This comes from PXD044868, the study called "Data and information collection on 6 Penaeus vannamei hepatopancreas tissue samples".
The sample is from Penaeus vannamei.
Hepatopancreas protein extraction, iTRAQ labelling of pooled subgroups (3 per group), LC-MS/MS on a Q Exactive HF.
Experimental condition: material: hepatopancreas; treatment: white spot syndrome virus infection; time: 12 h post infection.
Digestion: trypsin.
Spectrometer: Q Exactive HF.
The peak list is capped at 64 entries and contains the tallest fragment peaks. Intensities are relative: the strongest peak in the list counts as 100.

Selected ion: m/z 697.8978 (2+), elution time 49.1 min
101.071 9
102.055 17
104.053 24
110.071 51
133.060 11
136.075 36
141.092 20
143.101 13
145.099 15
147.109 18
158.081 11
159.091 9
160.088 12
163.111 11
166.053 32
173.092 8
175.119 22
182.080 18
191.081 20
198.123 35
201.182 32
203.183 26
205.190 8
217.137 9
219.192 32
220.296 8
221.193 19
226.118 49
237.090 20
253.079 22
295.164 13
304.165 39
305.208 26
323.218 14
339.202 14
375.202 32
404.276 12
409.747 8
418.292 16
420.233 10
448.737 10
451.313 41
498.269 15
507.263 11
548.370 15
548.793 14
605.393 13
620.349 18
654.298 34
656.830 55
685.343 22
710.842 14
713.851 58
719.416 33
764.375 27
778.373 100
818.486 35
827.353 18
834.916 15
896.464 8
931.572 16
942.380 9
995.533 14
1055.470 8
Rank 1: [+304.2054]-DSIVVIINAM[+15.9949] - good
Mods: an iTRAQ 8-plex tag on the N-terminus and oxidation on M10; Molecular formula: C54[13C]7H107N14[15N]O19S; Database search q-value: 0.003; Protein match: Uncharacterized protein (C7M84_002121, A0A423TRU5); Taxon: Penaeus vannamei; Observed mass: 1393.781 Da; Cleavage: one end was not made by the enzyme; Order not fixed by the main ion series: I7-N8
Assignments: 102.055 (y1-CH4SO), 104.053 (M immonium), 166.053 (y1), 173.092 (y2-CH4SO), 237.090 (y2), 305.208 (cleaved tag), 420.233 (b1), 507.263 (b2), 620.349 (b3), 719.416 (b4), 818.486 (b5), 931.572 (b6)